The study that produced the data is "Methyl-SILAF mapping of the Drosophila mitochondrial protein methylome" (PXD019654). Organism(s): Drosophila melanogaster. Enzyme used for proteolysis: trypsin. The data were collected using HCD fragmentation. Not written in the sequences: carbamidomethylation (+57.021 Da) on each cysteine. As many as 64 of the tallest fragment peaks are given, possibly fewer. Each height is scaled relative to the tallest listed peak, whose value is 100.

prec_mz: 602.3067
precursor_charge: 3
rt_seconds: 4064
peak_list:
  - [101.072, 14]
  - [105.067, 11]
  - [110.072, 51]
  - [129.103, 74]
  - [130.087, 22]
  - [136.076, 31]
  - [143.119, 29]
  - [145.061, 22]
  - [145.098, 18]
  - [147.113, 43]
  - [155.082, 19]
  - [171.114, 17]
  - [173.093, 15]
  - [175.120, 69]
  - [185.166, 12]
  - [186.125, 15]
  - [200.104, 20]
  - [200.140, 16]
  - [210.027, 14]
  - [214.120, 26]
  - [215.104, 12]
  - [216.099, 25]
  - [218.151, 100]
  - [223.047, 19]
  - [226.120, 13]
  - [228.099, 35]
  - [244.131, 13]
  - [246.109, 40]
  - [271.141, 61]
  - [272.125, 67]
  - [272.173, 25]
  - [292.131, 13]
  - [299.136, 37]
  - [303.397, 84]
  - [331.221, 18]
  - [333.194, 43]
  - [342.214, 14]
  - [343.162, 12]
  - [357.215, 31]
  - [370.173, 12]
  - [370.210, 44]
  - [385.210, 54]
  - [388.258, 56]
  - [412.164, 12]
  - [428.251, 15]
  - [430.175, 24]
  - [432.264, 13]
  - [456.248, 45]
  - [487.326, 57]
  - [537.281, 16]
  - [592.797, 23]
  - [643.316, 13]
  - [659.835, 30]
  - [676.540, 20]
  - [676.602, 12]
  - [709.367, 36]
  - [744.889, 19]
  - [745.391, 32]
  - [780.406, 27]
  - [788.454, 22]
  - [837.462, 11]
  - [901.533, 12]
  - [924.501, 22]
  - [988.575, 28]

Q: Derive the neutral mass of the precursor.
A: Neutral mass: 1803.898 Da; formula: (m/z − 1.00728) × 3.

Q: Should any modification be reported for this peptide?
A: No modification to report.

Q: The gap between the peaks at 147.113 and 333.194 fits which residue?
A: A residue mass of 186.079, that of tryptophan (W), matches the observed gap of 186.081.

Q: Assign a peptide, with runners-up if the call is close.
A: SGTAAVAGEHSGGYKVWK
Assignment confidence: almost certain
Other possibilities: -

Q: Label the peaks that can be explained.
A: 129.10 y1-H2O; 110.07 Imm-H; 333.19 y2; 147.11 y1; 246.11 b3; 299.14 b4-H2O; 709.37 y13++; 228.10 b3-H2O; 745.39 y14++ 13C; 136.08 Imm-Y; 659.84 y12++; 780.41 y15++; 272.17 y4-NH3++; 924.50 y8; 145.06 b2; 130.09 y1-NH3; 744.89 y14++; 226.12 int TAA-H2O; 244.13 int TAA; 432.26 y3; 370.17 b5-H2O; 837.46 y7

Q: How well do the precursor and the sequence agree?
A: Since the calculated m/z is 602.3041, the error works out to +4.4 ppm.